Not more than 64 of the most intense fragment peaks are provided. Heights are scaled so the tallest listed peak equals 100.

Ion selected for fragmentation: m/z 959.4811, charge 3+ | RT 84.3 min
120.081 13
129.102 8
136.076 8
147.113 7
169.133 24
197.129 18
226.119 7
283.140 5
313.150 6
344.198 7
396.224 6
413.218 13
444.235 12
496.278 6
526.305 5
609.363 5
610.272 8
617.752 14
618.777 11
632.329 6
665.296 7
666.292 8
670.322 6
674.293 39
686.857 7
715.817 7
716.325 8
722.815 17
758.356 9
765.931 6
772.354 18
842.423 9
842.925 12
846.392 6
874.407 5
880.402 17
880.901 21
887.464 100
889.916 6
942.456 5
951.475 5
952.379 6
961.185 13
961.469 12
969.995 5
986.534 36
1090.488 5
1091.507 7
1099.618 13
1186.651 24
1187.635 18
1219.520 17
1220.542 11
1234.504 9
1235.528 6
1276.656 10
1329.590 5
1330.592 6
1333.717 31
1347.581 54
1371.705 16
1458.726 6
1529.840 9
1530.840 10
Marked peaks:
147.113 y1+ +K
887.464 y8+
444.235 y8++
986.534 y9+ +V
1099.618 y10+ +I
1186.651 y11+ +S
1333.717 y12+ +F
1529.840 y14+ +PV
396.224 b4+
874.407 b8+
1090.488 b10+ +SE
1219.520 b11+ +E
1347.581 b12+ +Q
674.293 b12++
722.815 b13++ +P
772.354 b14++ +V
129.102 y1-H2O+
880.402 b16-H2O++
169.133 int PV-CO
197.129 int PV
226.119 int QP
283.140 int PGQ
344.198 int PVF
670.322 int PC[Carbamidomethyl]VLEA
120.081 F immonium
880.901 b16-H2O++ iso1
1530.840 y14+ iso1
ID: LPGQPHEDSEEQPVFSIVPC[Carbamidomethyl]VLEAAK
Estimated confidence: fairly confident
Mass error: +5.3 ppm
Explained intensity: 63%
Bonds covered: 12 of 25
Residues the ladder does not order: L1-Q4, P5-D8, S9-E10, P19-A25
Probably mixed in: ADLPVITIDPASPQSPESVDLVNEELK (3+), giving b5+ 496.278, b6+ 609.363, y5+ 632.329, y12+ 1371.705, y13+ 1458.726

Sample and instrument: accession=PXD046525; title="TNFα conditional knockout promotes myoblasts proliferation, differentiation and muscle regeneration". Sample organism: Mus musculus. Digested with trypsin. Peptides were fragmented with HCD and the spectra were recorded on Orbitrap Exploris 480.